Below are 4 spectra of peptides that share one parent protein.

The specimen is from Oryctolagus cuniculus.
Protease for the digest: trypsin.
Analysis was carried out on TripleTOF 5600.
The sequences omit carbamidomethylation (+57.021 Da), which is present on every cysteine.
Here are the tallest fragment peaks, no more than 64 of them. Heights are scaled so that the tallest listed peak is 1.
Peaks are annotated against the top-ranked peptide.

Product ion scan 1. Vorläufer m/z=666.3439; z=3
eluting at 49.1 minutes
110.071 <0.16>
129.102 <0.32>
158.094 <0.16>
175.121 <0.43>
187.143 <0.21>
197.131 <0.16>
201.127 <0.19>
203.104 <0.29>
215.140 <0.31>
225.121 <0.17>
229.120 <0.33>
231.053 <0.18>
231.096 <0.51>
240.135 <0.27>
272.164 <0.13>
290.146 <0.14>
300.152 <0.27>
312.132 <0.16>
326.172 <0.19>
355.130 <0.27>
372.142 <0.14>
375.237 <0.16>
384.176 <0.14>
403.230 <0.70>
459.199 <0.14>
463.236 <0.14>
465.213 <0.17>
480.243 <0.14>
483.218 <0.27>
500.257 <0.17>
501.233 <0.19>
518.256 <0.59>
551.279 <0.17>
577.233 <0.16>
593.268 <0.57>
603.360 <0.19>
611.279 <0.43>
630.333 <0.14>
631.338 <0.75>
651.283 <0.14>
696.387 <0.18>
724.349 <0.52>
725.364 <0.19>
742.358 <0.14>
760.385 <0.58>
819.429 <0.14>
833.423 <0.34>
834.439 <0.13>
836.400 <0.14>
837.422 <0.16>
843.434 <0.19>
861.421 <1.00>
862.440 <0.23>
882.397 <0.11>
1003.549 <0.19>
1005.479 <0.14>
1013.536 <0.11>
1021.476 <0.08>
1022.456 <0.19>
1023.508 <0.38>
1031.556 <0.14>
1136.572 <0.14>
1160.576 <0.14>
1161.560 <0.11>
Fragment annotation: 175.12 -> y1+, 290.15 -> y2+, 403.23 -> y3+, 518.26 -> y4+, 631.34 -> y5+, 760.39 -> y6+, 861.42 -> y7+, 1160.58 -> y10+, 355.13 -> b3+, 483.22 -> b4+, 611.28 -> b5+, 724.35 -> b6+, 1023.51 -> b9+, 158.09 -> y1-NH3+, 501.23 -> y4-NH3+, 1013.54 -> y9-H2O+, 465.21 -> b4-H2O+, 593.27 -> b5-H2O+, 819.43 -> b7-H2O+, 187.14 -> int(IT-CO), 203.10 -> int(TE-CO), 215.14 -> int(IT), 229.12 -> int(LD), 231.10 -> int(TE)
Peptide call: [-17.0265]-QDQKQLLEGITELDLDR 0.99

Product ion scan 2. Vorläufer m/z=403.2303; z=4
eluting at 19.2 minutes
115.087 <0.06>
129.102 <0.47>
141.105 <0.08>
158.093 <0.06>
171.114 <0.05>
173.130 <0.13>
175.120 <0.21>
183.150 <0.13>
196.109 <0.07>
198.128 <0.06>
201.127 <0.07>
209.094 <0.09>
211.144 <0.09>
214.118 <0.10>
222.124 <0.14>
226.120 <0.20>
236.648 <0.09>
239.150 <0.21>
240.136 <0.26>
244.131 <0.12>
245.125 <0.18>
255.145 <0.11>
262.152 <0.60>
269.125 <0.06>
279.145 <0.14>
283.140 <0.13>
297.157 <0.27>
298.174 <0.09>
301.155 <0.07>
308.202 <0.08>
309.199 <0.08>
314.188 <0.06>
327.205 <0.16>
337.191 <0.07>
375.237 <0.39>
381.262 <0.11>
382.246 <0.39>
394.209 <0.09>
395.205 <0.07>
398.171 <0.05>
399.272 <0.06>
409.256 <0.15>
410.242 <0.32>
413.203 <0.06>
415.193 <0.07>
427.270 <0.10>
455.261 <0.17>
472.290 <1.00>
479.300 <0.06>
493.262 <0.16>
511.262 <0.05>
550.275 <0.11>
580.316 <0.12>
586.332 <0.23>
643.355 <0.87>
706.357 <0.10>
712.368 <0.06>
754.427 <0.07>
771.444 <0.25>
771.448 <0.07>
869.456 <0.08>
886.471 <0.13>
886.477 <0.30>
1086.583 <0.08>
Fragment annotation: 175.12 -> y1+, 262.15 -> y2+, 375.24 -> y3+, 472.29 -> y4+, 236.65 -> y4++, 586.33 -> y5+, 643.36 -> y6+, 771.45 -> y7+, 886.48 -> y8+, 427.27 -> b4+, 158.09 -> y1-NH3+, 245.13 -> y2-NH3+, 455.26 -> y4-NH3+, 754.43 -> y7-NH3+, 869.46 -> y8-NH3+, 239.15 -> b2-H2O+, 240.14 -> b2-NH3+, 297.16 -> b3-NH3+, 409.26 -> b4-H2O+, 410.24 -> b4-NH3+, 399.27 -> a4+, 171.11 -> int(GL), 183.15 -> int(LP-CO), 211.14 -> int(LP), 244.13 -> int(DK), 269.13 -> int(GNP), 413.20 -> int(PTVD), 415.19 -> int(DKGN)
Peptide call: QKGLPTVDKGNPISR 0.99

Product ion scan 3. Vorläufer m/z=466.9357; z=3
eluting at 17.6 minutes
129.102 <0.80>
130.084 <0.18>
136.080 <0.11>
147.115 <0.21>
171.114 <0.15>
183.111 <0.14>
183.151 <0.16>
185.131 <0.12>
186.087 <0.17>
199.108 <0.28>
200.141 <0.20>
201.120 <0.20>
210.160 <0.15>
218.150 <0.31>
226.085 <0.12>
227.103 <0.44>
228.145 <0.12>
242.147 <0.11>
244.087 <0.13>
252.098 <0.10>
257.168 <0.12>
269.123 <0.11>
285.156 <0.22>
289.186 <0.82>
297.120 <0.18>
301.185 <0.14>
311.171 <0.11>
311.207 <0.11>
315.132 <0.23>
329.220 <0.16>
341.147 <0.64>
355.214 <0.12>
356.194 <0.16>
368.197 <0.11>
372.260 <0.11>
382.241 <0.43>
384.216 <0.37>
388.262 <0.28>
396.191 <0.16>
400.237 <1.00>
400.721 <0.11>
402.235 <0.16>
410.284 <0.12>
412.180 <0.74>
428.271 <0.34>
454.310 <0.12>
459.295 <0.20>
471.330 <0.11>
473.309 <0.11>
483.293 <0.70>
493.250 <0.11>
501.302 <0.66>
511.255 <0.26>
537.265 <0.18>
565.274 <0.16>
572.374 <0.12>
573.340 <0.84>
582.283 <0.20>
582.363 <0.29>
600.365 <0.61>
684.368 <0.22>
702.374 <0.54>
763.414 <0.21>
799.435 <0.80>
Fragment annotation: 147.12 -> y1+, 218.15 -> y2+, 289.19 -> y3+, 388.26 -> y4+, 459.30 -> y5+, 573.34 -> y6+, 702.37 -> y7+, 799.44 -> y8+, 301.19 -> b3+, 501.30 -> b5+, 600.37 -> b6+, 129.10 -> y1-H2O+, 200.14 -> y2-H2O+, 201.12 -> y2-NH3+, 684.37 -> y7-H2O+, 382.24 -> b4-H2O+, 483.29 -> b5-H2O+, 242.15 -> b5-H2O++, 582.36 -> b6-H2O+, 473.31 -> a5+, 572.37 -> a6+, 171.11 -> int(AV), 186.09 -> int(NA), 199.11 -> int(PE-CO), 227.10 -> int(PE), 285.16 -> int(NAV), 297.12 -> int(ENA-H2O), 311.21 -> int(KVT-H2O), 315.13 -> int(ENA), 329.22 -> int(KVT), 341.15 -> int(PEN), 356.19 -> int(NAVA), 412.18 -> int(PENA), 511.26 -> int(PENAV)
Peptide call: TAKVTVPENAVAAK 0.99

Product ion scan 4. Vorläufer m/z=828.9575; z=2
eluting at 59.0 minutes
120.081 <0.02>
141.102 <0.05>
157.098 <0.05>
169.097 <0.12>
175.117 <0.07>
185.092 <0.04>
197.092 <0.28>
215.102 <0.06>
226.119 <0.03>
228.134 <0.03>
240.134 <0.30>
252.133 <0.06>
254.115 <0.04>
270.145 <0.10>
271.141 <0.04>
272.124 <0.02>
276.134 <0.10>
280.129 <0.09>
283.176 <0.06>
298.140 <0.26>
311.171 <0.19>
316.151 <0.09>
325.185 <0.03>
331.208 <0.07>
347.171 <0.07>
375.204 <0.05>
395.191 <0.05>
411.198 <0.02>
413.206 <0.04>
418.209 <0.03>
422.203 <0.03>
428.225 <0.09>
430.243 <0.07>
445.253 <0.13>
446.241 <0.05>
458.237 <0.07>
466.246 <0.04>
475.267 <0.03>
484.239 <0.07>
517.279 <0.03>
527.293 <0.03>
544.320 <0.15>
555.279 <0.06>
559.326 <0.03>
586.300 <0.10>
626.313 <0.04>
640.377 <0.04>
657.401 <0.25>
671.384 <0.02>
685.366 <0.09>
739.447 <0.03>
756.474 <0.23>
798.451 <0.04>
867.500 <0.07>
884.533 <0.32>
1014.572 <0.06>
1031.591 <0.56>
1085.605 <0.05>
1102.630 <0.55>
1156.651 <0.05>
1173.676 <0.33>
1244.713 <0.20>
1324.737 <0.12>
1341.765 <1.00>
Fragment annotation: 175.12 -> y1+, 331.21 -> y3+, 445.25 -> y4+, 544.32 -> y5+, 657.40 -> y6+, 756.47 -> y7+, 884.53 -> y8+, 1031.59 -> y9+, 1102.63 -> y10+, 1173.68 -> y11+, 1244.71 -> y12+, 1341.77 -> y13+, 671.38 -> y13++, 215.10 -> b2+, 316.15 -> b3+, 413.21 -> b4+, 484.24 -> b5+, 555.28 -> b6+, 626.31 -> b7+, 428.23 -> y4-NH3+, 527.29 -> y5-NH3+, 640.38 -> y6-NH3+, 739.45 -> y7-NH3+, 867.50 -> y8-NH3+, 1014.57 -> y9-NH3+, 1085.61 -> y10-NH3+, 1156.65 -> y11-NH3+, 1324.74 -> y13-NH3+, 197.09 -> b2-H2O+, 298.14 -> b3-H2O+, 395.19 -> b4-H2O+, 141.10 -> int(PA-CO), 157.10 -> int(GV), 169.10 -> int(PA), 228.13 -> int(QV), 240.13 -> int(PAA), 252.13 -> int(TPA-H2O), 270.15 -> int(TPA), 271.14 -> int(VNG), 276.13 -> int(FQ), 311.17 -> int(PAAA), 347.17 -> int(AFQ), 375.20 -> int(FQV), 418.21 -> int(AAFQ), 446.24 -> int(AFQV), 458.24 -> int(PAAAF), 586.30 -> int(PAAAFQ), 120.08 -> imm(F)
Peptide call: [+42.0106]-ATTPAAAFQVLVNGVR 0.99

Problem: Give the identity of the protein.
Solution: TRPM8 channel-associated factor 3 (LOC100358868, G1SF28).

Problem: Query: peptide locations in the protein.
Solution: ATTPAAAFQVLVNGVR (2-17), QDQKQLLEGITELDLDR (215-231), QKGLPTVDKGNPISR (471-485), TAKVTVPENAVAAK (547-560).

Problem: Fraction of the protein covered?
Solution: The peptides include 62 of the 916 residues of the protein (7%).